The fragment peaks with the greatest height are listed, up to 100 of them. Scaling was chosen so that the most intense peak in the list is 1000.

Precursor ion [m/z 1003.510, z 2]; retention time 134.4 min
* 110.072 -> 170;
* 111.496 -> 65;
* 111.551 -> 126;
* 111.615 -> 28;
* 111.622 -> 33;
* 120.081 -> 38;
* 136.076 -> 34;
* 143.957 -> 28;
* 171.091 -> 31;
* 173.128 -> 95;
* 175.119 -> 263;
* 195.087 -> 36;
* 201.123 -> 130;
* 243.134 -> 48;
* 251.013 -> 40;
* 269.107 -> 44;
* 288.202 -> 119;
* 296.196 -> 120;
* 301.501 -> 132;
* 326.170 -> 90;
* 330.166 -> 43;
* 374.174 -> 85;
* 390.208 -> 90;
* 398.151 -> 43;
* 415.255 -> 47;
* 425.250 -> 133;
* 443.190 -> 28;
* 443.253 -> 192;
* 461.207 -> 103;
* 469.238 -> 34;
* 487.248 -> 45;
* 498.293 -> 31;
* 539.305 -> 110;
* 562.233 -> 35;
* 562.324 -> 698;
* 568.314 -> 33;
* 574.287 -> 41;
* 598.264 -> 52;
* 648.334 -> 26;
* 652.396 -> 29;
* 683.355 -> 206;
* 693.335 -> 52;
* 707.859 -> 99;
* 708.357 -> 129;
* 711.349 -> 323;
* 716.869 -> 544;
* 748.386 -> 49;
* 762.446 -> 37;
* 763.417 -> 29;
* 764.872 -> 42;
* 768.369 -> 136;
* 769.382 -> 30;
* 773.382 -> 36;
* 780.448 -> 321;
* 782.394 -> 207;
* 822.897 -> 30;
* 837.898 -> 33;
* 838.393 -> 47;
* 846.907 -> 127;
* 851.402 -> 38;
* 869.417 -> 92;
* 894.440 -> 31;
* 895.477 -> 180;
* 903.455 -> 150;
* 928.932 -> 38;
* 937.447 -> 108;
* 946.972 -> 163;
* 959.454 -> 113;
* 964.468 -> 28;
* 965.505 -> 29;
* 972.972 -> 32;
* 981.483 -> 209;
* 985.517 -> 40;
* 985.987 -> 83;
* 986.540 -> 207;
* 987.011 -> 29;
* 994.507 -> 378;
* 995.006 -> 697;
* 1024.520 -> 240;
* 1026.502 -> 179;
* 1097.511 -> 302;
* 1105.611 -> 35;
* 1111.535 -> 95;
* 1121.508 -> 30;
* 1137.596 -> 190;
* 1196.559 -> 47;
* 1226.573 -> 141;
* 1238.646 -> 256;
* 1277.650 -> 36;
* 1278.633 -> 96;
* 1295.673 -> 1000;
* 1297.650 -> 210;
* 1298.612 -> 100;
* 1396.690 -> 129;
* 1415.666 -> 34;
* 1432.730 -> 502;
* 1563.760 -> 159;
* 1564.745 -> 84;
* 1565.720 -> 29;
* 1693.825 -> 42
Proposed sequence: ISIEMHGTLEDQLNHLR [99%]
Formula: C85H140N26O28S | Cleavages seen: 15 of 16 | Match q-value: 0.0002 | Observed mass: 2005.005 Da
Peak labels:
m/z 175.119: y1
m/z 288.202: y2
m/z 539.305: y4
m/z 652.396: y5
m/z 780.448: y6
m/z 895.477: y7
m/z 1024.520: y8
m/z 1137.596: y9
m/z 1238.646: y10
m/z 1295.673: y11
m/z 648.334: y11++
m/z 1432.730: y12
m/z 716.869: y12++
m/z 1563.760: y13
m/z 782.394: y13++
m/z 846.907: y14++
m/z 903.455: y15++
m/z 946.972: y16++
m/z 201.123: b2
m/z 443.253: b4
m/z 574.287: b5
m/z 711.349: b6
m/z 768.369: b7
m/z 869.417: b8
m/z 1111.535: b10
m/z 1226.573: b11
m/z 763.417: y6-NH3
m/z 1277.650: y11-H2O
m/z 1278.633: y11-NH3
m/z 707.859: y12-H2O++
m/z 708.357: y12-NH3++
m/z 773.382: y13-H2O++
m/z 837.898: y14-H2O++
m/z 838.393: y14-NH3++
m/z 894.440: y15-H2O++
m/z 296.196: b3-H2O
m/z 693.335: b6-H2O
m/z 851.402: b8-H2O
m/z 1564.745: b14-NH3
m/z 173.128: a2
m/z 415.255: a4
m/z 683.355: a6
m/z 994.507: parent-H2O++
m/z 995.006: parent-NH3++
m/z 195.087: internal HG
m/z 243.134: internal IE
m/z 269.107: internal MH
m/z 330.166: internal SIE
m/z 374.174: internal IEM
m/z 398.151: internal EMH
m/z 461.207: internal SIEM
m/z 110.072: imm. H

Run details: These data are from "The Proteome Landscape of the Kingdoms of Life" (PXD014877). Sample details: organism: Gallus gallus; fraction: high-pH fraction 7. The digestion used trypsin. Which instrument and fragmentation? Q Exactive and HCD.